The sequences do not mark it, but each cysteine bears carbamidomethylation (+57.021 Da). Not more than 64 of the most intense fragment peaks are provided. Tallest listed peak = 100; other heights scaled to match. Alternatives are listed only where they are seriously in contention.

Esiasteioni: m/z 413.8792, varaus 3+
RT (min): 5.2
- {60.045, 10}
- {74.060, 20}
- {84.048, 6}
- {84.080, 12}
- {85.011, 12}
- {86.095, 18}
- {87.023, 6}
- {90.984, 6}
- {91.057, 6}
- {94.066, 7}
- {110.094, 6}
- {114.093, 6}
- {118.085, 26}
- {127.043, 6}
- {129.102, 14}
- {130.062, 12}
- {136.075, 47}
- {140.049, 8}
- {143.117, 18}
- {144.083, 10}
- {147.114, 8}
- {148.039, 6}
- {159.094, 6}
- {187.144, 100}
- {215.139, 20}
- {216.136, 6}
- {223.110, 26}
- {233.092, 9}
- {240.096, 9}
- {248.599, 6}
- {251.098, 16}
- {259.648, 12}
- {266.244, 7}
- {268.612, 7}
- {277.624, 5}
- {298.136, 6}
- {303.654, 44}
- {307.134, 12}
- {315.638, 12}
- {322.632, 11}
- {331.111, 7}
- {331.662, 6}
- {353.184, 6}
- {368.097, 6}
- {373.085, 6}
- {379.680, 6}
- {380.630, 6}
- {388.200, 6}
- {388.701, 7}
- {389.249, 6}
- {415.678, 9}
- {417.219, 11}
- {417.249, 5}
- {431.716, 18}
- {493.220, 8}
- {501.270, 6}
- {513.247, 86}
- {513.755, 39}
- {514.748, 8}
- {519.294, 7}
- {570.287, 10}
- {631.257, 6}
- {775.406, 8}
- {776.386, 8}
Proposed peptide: TIYSAADNKEK, probability 0.95
Chemical formula: C53H86N14O20; Precursor error: +1.2 ppm; Matched intensity: 43%; Cleavages seen: 5 of 10; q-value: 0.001; Observed mass: 1238.616 Da; Order not fixed by the main ion series: T1-I2, A5-D7, N8-E10
Fragment annotation:
y(1): 147.114
y(1)(2+): 74.060
y(4)(2+): 259.648
y(7)(2+): 388.200
y(8)(2+): 431.716
y(9)(2+): 513.247
b(2): 215.139
y(1)-18: 129.102
y(4)-17: 501.270
a(2): 187.144
imm(S): 60.045
imm(K-17): 84.080
imm(L/I): 86.095
imm(Y): 136.075

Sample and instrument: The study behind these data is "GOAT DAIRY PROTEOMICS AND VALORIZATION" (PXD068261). This one is from Capra hircus. Recorded for this sample: strain: Murciano-Granadina; material: mature milk whey; time: full lactation; method: reversed-phase LC-MS/MS, positive mode, Q-TOF. Peptides were generated by digestion with trypsin.